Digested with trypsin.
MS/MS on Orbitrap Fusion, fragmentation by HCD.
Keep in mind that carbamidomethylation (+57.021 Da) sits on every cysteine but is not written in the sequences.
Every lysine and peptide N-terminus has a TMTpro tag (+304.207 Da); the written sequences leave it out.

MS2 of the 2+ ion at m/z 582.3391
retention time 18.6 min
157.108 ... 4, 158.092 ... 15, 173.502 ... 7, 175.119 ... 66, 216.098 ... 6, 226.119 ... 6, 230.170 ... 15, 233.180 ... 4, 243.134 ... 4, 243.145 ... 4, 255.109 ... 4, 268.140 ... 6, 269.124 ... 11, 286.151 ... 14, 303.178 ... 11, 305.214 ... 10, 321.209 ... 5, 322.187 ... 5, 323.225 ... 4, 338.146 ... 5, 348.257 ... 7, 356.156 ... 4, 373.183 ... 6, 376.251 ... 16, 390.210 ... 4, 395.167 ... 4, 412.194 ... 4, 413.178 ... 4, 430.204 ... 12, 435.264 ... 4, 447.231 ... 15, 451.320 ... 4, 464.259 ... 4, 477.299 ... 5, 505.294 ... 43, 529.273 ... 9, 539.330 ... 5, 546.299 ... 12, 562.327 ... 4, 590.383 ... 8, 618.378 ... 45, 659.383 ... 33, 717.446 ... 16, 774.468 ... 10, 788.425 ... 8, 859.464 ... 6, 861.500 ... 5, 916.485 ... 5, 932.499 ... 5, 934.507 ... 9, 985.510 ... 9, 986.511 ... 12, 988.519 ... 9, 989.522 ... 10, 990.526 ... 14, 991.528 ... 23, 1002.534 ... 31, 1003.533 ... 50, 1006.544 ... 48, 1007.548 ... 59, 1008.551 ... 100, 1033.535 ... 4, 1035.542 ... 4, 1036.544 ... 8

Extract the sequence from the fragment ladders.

With a charge of 2+, the precursor at m/z 582.3391 amounts to 1162.664 Da as a neutral molecule.

Starting from water plus a proton (19.018), the y series reads from the C-terminus:
y1 175.119: +156.101 = R
y2 303.178: +128.059 = Q
y3 390.210: +87.032 = S
y4 447.231: +57.021 = G
y5 546.299: +99.068 = V
y6 659.383: +113.084 = L/I
y7 788.425: +129.042 = E
Taking the last y ion from MH+ leaves 375.25 = A with the terminal +304.21

With a proton (1.007) as the starting point, the b ladder from the N-terminus reads:
b1 376.251: +375.244 = A with the terminal +304.21
b2 505.294: +129.043 = E
b3 618.378: +113.084 = L/I
b4 717.446: +99.068 = V
b5 774.468: +57.022 = G
b6 861.500: +87.032 = S
From the final b ion to the full peptide (MH+, water subtracted): 284.16 = perhaps Q + R (order unknown)

The peptide matched here is AEIVGSQR; its mass is calculated as 1162.663 Da. Note that the steps do not separate L from I.

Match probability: 99%
Fragment matches:
m/z 175.119: y1
m/z 618.378: b3
m/z 505.294: b2
m/z 659.383: y6
m/z 717.446: b4
m/z 376.251: b1
m/z 158.092: y1-NH3
m/z 447.231: y4
m/z 286.151: y2-NH3
m/z 546.299: y5
m/z 430.204: y4-NH3
m/z 303.178: y2
m/z 305.214: tag ion
m/z 774.468: b5
m/z 529.273: y5-NH3
m/z 788.425: y7
m/z 590.383: a3
m/z 348.257: a1
m/z 373.183: y3-NH3
m/z 477.299: a2
m/z 861.500: b6
m/z 390.210: y3
m/z 157.108: y1-H2O